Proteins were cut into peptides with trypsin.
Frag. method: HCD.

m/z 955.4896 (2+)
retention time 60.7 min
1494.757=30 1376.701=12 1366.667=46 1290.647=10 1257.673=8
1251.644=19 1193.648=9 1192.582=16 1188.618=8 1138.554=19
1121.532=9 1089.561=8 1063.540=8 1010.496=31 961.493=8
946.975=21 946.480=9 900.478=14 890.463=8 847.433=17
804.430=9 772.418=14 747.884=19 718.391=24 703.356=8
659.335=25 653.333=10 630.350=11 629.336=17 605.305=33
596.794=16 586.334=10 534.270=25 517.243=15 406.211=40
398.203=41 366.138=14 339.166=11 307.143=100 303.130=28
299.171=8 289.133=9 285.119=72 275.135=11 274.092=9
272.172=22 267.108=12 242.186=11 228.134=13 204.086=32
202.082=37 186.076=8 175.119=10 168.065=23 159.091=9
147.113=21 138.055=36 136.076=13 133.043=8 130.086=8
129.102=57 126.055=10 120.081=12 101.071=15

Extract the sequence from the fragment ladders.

The 2+ precursor ion, m/z 955.4896, has neutral mass 1908.965 Da.

y ladder (C-terminus first), start = water + proton (19.018):
y1 147.113: +128.095 = K
y2 307.143: +160.030 = C(+57.02)
y3 406.211: +99.068 = V
y4 534.270: +128.059 = Q
y5 605.305: +71.035 = A
y6 718.391: +113.086 = L/I
y7 847.433: +129.042 = E
y8 1010.496: +163.063 = Y
y9 1138.554: +128.058 = Q
y10 1251.644: +113.090 = L/I
y11 1366.667: +115.023 = D
y12 1494.757: +128.090 = K
MH+ - last y ion: 415.21 = a gap, not read here

With a proton (1.007) as the starting point, the b ladder from the N-terminus reads:
b2 202.082: +201.075 = perhaps N + S (order unknown)
b3 303.130: +101.048 = T
b? 659.335: +356.205 = a gap, not read here
b? 772.418: +113.083 = L/I
b? 900.478: +128.060 = Q
b? 1063.540: +163.062 = Y
b? 1192.582: +129.042 = E
b? 1376.701: +184.119 = perhaps A + L/I (order unknown)

Between the cleavages of b 303.130 and y 1494.757, by the precursor mass: 113.09 = L/I

The steps fix (201.075 Da)TLKDLQYELAQVC[+57.0215]K, where a mass stands for residues that they leave open. Leu and Ile weigh the same, so both are written L.

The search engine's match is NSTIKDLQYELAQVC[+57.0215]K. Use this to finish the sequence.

201.075: NS, 201.075 by calculation
Total: 1908.962 Da calculated, 1908.965 Da from the precursor.

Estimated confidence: very strong, 99%
Fragment annotation: y2 at 307.143 | b3-H2O at 285.119 | y1-H2O at 129.102 | y11 at 1366.667 | b4-H2O at 398.203 | y3 at 406.211 | b2 at 202.082 | y5 at 605.305 | y8 at 1010.496 | y12 at 1494.757 | b3 at 303.130 | y4 at 534.270 | b6 at 659.335 | y6 at 718.391 | y1 at 147.113 | prec-NH3^2 at 946.975 | y12^2 at 747.884 | y10 at 1251.644 | y9 at 1138.554 | y7 at 847.433 | b10^2 at 596.794 | b10 at 1192.582 | imm. Q at 101.071 | y4-NH3 at 517.243 | b7 at 772.418 | b8 at 900.478 | imm. Y at 136.076 | internal QV at 228.134 | b12 at 1376.701 | a3 at 275.135 | internal IK at 242.186 | b11^2 at 653.333 | y9-NH3 at 1121.532 | prec-H2O^2 at 946.480 | y2-H2O at 289.133 | y13^2 at 804.430 | internal AQV at 299.171 | y1-NH3 at 130.086 | b9 at 1063.540 | imm. C(cam) at 133.043